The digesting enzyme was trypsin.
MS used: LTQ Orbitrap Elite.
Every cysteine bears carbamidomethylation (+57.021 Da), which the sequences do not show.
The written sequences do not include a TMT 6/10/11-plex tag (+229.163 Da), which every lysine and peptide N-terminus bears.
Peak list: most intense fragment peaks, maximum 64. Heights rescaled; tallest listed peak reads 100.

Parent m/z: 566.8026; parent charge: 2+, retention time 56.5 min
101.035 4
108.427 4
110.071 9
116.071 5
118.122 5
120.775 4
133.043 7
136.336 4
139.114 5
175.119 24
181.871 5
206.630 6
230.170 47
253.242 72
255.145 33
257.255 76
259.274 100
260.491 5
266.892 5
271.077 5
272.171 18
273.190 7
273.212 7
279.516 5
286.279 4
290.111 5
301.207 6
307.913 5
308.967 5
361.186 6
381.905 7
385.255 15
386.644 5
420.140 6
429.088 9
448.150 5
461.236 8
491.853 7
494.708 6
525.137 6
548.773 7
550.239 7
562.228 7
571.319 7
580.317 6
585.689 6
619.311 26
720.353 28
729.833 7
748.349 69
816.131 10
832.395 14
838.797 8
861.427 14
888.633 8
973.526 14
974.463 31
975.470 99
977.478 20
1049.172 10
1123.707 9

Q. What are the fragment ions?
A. y1+ (175.119); y2+ (272.171); y3+ (385.255); y5+ (571.319); y7+ (832.395); b1+ (301.207); b2+ (461.236); b4+ (619.311); b5+ (748.349); b6+ (861.427); y2-NH3+ (255.145); a1+ (273.212); a5+ (720.353); int. CTGE (448.150); Imm-C(cam) (133.043); cleaved tag (230.170)

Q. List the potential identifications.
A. ACTGELPR (99%)

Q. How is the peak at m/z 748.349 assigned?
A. The peak at m/z 748.349 belongs to b5+, i.e. the first 5 residues (ACTGE), charge 1+.

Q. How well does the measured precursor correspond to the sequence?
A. Since the calculated m/z is 566.8027, the error works out to -0.3 ppm.